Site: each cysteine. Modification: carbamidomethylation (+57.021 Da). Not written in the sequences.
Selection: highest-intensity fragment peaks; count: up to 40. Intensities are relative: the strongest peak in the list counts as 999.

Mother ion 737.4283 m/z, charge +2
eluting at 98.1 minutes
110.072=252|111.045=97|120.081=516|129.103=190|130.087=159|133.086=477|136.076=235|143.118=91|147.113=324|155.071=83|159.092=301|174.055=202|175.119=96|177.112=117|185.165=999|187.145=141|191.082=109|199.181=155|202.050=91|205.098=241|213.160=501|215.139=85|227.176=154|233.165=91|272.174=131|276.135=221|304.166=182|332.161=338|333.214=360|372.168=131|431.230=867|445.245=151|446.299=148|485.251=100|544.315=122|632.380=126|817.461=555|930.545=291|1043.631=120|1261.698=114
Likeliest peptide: VIW(+31.99)LIGQWISVK [good]
Modifications: dioxidation on W3 | Elemental formula: C72H112N16O17 | Monoisotopic mass: 1472.8391 Da | Intensity explained: 66% | Bond coverage: 8 of 11 | From protein: Importin-11 (IPO11, Q9UI26) | Taxon: Homo sapiens
Ions assigned: 129.103 [y1-H2O] | 130.087 [y1-NH3] | 147.113 [y1] | 159.092 [imm W] | 185.165 [a2] | 199.181 [internal-LI-CO] | 213.160 [b2] | 227.176 [internal-LI] | 304.166 [internal-IW(+31.99)-CO] | 332.161 [internal-IW(+31.99)] | 333.214 [y3] | 372.168 [internal-GQW] | 431.230 [b3] | 445.245 [internal-IW(+31.99)L] | 446.299 [y4] | 485.251 [internal-IGQW] | 544.315 [b4] | 632.380 [y5] | 817.461 [y7] | 930.545 [y8] | 1043.631 [y9] | 1261.698 [y10]

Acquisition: The sample was sourced from Homo sapiens. Sample details: strain: U2OS; material: cells; treatment: MG132 (proteasome inhibitor); dose: 10 µM; time: 4 h; medium: DMEM with 10% fetal bovine serum; extract: diGly (K-ε-GG) antibody enrichment; fraction: pool P1. The peptides result from digestion with trypsin. Run on Q Exactive, fragmented with HCD.